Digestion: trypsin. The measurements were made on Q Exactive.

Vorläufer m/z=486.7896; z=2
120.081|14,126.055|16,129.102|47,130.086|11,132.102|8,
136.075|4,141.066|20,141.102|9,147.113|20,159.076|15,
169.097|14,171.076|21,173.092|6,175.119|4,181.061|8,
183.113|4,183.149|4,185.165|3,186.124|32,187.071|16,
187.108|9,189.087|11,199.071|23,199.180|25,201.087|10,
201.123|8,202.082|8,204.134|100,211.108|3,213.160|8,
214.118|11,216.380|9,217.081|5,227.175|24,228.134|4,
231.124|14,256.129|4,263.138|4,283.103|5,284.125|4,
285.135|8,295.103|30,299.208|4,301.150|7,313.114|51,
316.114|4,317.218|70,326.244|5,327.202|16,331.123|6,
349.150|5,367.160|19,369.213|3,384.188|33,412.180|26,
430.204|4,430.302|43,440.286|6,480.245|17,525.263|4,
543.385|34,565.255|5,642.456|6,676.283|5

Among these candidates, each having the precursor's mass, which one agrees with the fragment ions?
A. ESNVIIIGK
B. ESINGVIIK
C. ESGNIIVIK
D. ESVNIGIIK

Candidate A: ESNVIIIGK. b and y ions matched to peaks: 8 for A, 2 for B, 2 for C and 4 for D.

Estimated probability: 99%
Interpreted peaks: 129.102 [y1-H2O+], 130.086 [y1-NH3+], 147.113 [y1+], 185.165 [int VI-CO], 186.124 [y2-H2O+], 187.108 [y2-NH3+], 189.087 [a2+], 199.071 [b2-H2O+], 199.180 [int II-CO], 202.082 [int SN], 204.134 [y2+], 213.160 [int VI], 214.118 [int NV], 217.081 [b2+], 227.175 [int II], 299.208 [y3-H2O+], 301.150 [int SNV], 313.114 [b3-H2O+], 317.218 [y3+], 326.244 [int VII], 327.202 [int NVI], 331.123 [b3+], 412.180 [b4-H2O+], 430.302 [y4+], 440.286 [int NVII], 525.263 [b5-H2O+], 543.385 [y5+], 642.456 [y6+]